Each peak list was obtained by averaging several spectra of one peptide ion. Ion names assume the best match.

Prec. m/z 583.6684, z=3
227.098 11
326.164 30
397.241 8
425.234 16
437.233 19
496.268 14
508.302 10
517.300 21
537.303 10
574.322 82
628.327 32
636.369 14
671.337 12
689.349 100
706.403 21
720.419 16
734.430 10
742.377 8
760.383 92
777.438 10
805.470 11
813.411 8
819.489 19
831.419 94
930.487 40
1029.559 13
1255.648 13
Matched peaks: {"227.10": "PE internal", "326.16": "PEV internal", "425.23": "PEVV internal", "437.23": "PLPE internal", "496.27": "PEVVA internal", "517.30": "y5", "574.32": "y6", "628.33": "y13^2", "671.34": "y7-H2O", "689.35": "y7", "720.42": "b7", "742.38": "y8-H2O", "760.38": "y8", "813.41": "y9-H2O", "819.49": "b8", "831.42": "y9", "930.49": "y10", "1029.56": "y11", "1255.65": "y13"}
Peptide: ALVPLPEVVAADGGTLAR (fairly confident, 90%)
Elemental formula: C78H133N21O24
Calculated mass: 1747.9832 Da
Matched intensity: 87%

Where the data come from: Sample species: Zea mays. Fragmentation: CID.